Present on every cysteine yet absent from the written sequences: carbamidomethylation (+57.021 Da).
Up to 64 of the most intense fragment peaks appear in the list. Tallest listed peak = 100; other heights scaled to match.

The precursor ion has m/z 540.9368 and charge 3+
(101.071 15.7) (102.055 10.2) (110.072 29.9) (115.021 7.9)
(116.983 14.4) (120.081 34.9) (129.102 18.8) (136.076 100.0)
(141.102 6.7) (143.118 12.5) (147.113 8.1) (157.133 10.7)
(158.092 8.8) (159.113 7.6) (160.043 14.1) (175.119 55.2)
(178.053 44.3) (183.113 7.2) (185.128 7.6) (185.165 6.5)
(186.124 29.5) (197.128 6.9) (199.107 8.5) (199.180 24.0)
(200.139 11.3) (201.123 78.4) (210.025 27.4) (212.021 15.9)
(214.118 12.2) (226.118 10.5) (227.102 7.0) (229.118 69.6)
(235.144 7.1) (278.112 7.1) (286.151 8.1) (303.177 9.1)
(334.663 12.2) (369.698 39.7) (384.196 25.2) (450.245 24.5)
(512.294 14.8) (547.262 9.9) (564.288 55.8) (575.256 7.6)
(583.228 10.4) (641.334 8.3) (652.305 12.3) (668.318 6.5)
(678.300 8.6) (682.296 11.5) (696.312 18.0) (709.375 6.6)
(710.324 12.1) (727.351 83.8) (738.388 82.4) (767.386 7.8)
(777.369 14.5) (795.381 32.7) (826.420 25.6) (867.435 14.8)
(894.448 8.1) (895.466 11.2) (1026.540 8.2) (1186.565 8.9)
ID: VPTHCSLVYNFQR
Match confidence: 99%
PTMs: only the fixed ones
Chemical formula: C72H109N21O20S
Theoretical neutral mass: 1619.7878 Da
Mass error: +0.4 ppm
Intensity explained: 53%
Bond coverage: 10 of 12
Matched peaks: 175.119: y1; 303.177: y2; 450.245: y3; 564.288: y4; 727.351: y5; 826.420: y6; 1026.540: y8; 1186.565: y9; 197.128: b2; 682.296: b6; 795.381: b7; 894.448: b8; 158.092: y1-NH3; 286.151: y2-NH3; 547.262: y4-NH3; 710.324: y5-NH3; 777.369: b7-H2O; 767.386: a7; 183.113: internal SL-H2O; 199.107: internal PT; 201.123: internal SL; 278.112: internal YN; 583.228: internal PTHCS; 696.312: internal PTHCSL; 101.071: Imm-Q; 110.072: Imm-H; 120.081: Imm-F; 136.076: Imm-Y

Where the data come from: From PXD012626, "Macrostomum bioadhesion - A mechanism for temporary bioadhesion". Sample origin: Macrostomum lignano. Experimental condition: strain: DV1; material: adhesive footprints. The enzyme used for digestion was trypsin. Which instrument and fragmentation? Q Exactive and HCD.